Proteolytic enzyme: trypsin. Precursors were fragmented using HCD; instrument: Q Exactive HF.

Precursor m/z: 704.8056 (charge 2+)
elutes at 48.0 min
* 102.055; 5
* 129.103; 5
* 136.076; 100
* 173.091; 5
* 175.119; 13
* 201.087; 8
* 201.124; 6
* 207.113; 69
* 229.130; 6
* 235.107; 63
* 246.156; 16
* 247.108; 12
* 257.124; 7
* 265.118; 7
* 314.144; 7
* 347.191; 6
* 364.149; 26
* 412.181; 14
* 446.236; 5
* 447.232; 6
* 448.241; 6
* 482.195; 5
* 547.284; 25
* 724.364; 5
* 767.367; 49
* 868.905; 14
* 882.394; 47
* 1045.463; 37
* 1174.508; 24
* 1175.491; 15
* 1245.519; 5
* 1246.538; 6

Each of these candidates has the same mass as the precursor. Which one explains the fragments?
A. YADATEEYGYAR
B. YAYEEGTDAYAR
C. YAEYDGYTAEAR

C, peptide YAEYDGYTAEAR. Matched b and y ions by option: 5 for A, 6 for B and 10 for C.

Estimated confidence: 0.99
Fragment assignments: y1 +R (175.119) | y2 +A (246.156) | y4 +AE (446.236) | y5 +T (547.284) | y7 +GY (767.367) | y8 +D (882.394) | y9 +Y (1045.463) | y10 +E (1174.508) | b2 +YA (235.107) | b3 +E (364.149) | y2-NH3 (229.130) | a2 (207.113) | internal TA (173.091) | internal AE (201.087) | internal YT-H2O (247.108) | internal YT (265.118) | imm. E (102.055) | imm. Y (136.076)